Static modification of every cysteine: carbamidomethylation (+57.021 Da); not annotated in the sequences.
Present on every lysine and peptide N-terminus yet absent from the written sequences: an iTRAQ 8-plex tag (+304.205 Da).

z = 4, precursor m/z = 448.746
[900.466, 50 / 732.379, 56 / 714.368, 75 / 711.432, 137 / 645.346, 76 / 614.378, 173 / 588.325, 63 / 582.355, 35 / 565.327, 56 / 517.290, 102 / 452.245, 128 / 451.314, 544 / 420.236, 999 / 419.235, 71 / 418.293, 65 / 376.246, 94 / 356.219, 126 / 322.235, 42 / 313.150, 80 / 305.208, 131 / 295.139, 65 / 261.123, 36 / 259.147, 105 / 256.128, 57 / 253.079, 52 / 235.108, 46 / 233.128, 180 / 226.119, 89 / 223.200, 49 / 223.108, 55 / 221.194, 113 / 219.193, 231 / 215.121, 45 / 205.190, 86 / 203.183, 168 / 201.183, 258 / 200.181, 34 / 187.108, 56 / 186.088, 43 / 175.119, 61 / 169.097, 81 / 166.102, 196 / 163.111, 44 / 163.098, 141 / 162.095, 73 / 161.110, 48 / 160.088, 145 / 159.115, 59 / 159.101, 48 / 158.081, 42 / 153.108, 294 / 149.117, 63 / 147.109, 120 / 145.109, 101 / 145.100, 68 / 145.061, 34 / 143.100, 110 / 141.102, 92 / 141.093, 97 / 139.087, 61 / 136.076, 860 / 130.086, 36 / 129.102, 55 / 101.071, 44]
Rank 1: DPAGSVSYPYK - very high, 99%
Elemental formula: C68[13C]14H126N18[15N]2O24
Monoisotopic mass: 1790.9664 Da
Protein: Bicarbonate transport system substrate-binding protein (MAE_19990, B0JXJ4)
Neutral mass: 1790.955 Da
Annotation:
136.076: immonium Y
141.102: internal PA-CO
145.061: internal GS
169.097: internal PA
187.108: internal SV
226.119: internal PAG
233.128: internal YP-CO
261.123: internal YP
305.208: cleaved tag
313.150: internal PAGS
356.219: y3++
420.236: b1+
451.314: y1+
517.290: b2+
588.325: b3+
614.378: y2+
645.346: b4+
711.432: y3+
714.368: b5-H2O+
732.379: b5+
900.466: b7-H2O+

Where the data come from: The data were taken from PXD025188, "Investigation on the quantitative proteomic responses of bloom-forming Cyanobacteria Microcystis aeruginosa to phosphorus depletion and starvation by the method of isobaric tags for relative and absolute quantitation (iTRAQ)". The sample is from Microcystis aeruginosa. Recorded for this sample: strain: FACHB-905; material: cells; medium: BG-11 with varied phosphorus; time: 7 days; mixed conditions: phosphorus 5.4 mg/L (2 replicates), 0.054 mg/L (3 replicates), 0 mg/L (3 replicates); fraction: SCX fraction 6. Digestion enzyme: trypsin. The spectra come from Q Exactive HF, and fragmentation was by HCD.